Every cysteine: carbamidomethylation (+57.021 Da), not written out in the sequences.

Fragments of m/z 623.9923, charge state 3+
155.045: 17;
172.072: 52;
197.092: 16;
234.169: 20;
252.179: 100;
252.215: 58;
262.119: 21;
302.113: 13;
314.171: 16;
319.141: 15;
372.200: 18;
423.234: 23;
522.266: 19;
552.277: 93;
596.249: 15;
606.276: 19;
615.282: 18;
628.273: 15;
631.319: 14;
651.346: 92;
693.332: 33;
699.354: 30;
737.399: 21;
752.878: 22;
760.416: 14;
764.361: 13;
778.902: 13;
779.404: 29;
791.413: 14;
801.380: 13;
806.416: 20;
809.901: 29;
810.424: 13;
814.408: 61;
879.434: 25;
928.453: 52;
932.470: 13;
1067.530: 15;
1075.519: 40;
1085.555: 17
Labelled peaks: none
Best match: no reliable match

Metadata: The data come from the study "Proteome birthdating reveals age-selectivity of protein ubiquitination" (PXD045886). The material is from Homo sapiens. Recorded for this sample: treatment: vehicle (DMSO). Proteolytic enzyme: trypsin. The peptide ions were fragmented by HCD; the mass spectrometer was Orbitrap Fusion Lumos.